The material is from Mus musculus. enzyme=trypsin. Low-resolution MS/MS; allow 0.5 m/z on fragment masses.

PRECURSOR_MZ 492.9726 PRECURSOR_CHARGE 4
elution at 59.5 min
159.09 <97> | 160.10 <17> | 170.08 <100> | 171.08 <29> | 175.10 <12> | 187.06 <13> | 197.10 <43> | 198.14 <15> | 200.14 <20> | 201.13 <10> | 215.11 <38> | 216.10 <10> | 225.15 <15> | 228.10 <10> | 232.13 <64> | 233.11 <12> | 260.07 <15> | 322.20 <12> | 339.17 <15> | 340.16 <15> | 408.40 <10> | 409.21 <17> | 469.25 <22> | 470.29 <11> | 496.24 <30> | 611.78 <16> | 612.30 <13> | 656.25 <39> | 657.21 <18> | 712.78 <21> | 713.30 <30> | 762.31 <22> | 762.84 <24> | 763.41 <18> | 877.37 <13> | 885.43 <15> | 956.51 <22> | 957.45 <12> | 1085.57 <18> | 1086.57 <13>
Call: WC[+57.0215]VVSDHEATKC[+57.0215]SSFR [99%]
Mods: carbamidomethylation on C2 and carbamidomethylation on C12
Elemental formula: C83H125N25O27S2
Calculated mass: 1967.8618 Da
Matched intensity: 39%
Backbone bonds with an ion: 11 of 15
Source protein: Inhibitor of carbonic anhydrase (Inhca, Q9DBD0)
Location: 27-42
Residues whose order the peaks leave open: W1-V3, S5-D6, T10-K11
Fragment assignments: 159.09 -> immonium W, 175.10 -> y1, 322.20 -> y2, 408.40 -> y10^3+, 409.21 -> y3, 496.24 -> y4, 611.78 -> y10^2+, 656.25 -> y5, 713.30 -> y12^2+, 762.84 -> y13^2+, 885.43 -> y7, 956.51 -> y8, 957.45 -> y8 isotope, 1085.57 -> y9, 1086.57 -> y9 isotope